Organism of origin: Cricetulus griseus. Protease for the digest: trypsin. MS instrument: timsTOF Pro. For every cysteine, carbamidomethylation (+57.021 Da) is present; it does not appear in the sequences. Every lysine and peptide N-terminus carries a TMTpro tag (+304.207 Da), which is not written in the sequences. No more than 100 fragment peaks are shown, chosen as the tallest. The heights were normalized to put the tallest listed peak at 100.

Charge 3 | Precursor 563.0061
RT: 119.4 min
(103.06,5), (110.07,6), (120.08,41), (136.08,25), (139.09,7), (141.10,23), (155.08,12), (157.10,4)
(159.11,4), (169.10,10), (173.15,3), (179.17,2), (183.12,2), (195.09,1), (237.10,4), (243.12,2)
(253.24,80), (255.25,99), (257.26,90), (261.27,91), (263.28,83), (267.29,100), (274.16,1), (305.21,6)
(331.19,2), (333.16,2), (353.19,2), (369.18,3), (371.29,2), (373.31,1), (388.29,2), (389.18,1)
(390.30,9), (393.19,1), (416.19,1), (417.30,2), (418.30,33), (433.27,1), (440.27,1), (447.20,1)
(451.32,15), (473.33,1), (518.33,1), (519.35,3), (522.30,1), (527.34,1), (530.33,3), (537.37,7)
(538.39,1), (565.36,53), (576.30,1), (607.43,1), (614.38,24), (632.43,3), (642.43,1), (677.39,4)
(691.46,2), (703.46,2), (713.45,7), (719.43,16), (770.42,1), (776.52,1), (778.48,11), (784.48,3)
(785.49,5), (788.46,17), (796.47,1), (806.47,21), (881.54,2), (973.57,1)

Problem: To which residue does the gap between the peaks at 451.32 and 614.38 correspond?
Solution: Observed 163.06, residue mass 163.06, matched to tyrosine (Y).

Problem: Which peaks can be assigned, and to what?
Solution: y1 (451.32), y2 (614.38), y3 (713.45), y4 (784.48), y5 (881.54), b1 (418.30), b2 (565.36), b4 (719.43), b5 (806.47), b5-H2O (788.46), a1 (390.30), a2 (537.37), a5 (778.48), imm. F (120.08), imm. Y (136.08), intact tag (305.21)

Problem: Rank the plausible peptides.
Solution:
- LFPGSPAVYK 99%